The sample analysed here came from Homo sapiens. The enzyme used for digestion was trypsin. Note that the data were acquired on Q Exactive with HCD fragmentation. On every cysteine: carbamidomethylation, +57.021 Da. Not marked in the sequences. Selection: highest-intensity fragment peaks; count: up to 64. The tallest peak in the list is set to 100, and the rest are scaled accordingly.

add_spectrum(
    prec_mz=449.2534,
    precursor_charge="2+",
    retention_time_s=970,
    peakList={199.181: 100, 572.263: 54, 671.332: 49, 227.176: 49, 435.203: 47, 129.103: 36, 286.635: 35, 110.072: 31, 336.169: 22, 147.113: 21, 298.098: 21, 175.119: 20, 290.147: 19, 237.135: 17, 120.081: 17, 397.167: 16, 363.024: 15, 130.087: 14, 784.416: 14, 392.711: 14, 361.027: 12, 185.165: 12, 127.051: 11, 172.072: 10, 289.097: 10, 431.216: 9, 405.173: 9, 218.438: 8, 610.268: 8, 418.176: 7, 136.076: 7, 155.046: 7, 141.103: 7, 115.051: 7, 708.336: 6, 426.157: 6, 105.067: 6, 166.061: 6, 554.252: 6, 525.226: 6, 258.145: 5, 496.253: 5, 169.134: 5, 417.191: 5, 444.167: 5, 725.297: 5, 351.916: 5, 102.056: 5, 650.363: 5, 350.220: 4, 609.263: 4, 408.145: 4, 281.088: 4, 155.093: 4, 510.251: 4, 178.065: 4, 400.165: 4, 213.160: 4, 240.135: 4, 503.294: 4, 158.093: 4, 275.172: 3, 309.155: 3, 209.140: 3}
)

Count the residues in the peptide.
7 amino acid residues.

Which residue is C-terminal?
Lysine [K].

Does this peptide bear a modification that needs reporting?
No reportable modification.

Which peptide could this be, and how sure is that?
LLVHCQK
How sure: 0.99

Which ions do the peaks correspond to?
110.072 -> H immonium, 129.103 -> y1-H2O, 130.087 -> y1-NH3, 147.113 -> y1, 185.165 -> LV-CO internal, 199.181 -> a2, 209.140 -> VH-CO internal, 213.160 -> LV internal, 227.176 -> b2, 237.135 -> VH internal, 258.145 -> y2-NH3, 275.172 -> y2, 286.635 -> y4++, 289.097 -> CQ internal, 298.098 -> HC internal, 336.169 -> y5++, 350.220 -> LVH internal, 392.711 -> y6++, 397.167 -> VHC internal, 417.191 -> y3-H2O, 418.176 -> y3-NH3, 426.157 -> HCQ internal, 435.203 -> y3, 510.251 -> LVHC internal, 525.226 -> VHCQ internal, 554.252 -> y4-H2O, 572.263 -> y4, 671.332 -> y5, 784.416 -> y6